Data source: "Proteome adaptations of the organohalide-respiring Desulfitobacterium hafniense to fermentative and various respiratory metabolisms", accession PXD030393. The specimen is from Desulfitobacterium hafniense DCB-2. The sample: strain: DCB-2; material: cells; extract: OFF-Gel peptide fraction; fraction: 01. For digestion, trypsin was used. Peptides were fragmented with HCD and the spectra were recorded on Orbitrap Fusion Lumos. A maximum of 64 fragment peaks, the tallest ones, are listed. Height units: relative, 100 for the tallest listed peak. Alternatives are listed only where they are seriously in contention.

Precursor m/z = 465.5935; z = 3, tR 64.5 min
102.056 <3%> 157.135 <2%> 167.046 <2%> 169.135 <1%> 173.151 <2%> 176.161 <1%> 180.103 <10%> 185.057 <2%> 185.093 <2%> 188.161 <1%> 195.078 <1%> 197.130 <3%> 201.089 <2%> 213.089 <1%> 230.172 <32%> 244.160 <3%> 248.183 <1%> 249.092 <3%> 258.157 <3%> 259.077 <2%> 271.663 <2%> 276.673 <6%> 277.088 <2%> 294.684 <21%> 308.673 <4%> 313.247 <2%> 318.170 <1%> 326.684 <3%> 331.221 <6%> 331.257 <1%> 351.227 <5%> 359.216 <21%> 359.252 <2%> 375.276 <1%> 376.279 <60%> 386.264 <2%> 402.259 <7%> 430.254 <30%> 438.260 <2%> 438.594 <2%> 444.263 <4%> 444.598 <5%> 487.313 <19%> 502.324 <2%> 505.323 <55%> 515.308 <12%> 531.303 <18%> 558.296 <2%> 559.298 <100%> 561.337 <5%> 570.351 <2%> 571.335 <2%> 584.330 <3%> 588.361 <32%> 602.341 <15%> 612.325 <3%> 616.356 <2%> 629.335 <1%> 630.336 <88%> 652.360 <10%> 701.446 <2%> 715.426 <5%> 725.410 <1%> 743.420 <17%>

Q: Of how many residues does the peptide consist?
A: 8 residues in total.

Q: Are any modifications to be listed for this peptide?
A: Affirmative: a TMT 6/10/11-plex tag on the N-terminus, oxidation on M6 and a TMT 6/10/11-plex tag on K8.

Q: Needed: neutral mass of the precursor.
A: Take the m/z, subtract 1.00728, multiply what remains by 3, and you get 1393.759 Da.

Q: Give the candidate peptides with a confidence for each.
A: [TMT6plex]-EAEALM[Oxidation]EK[TMT6plex], near certain

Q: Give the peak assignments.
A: b3 = 559.30, b4 = 630.34, y1 = 376.28, y2 = 505.32, y3-64 = 588.36, tag ion = 230.17, b2 = 430.25, b1 = 359.22, y3-64(2+) = 294.68, y2-18 = 487.31, a3 = 531.30, b5 = 743.42, a4 = 602.34, y3 = 652.36, a2 = 402.26, a1 = 331.22, precursor-64(3+) isotope = 444.60, a5 = 715.43, precursor-64(3+) = 444.26, y3(2+) = 326.68, b4-18 = 612.33, y2-18(2+) = 244.16, internal M[Oxidation]E-28 = 249.09, imm(E) = 102.06, internal M[Oxidation]E-18 = 259.08, y4-64 = 701.45, internal M[Oxidation]E = 277.09, y1-17 = 359.25, internal AE = 201.09, b5-18 = 725.41, y3-17(2+) = 318.17

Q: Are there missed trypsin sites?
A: None present.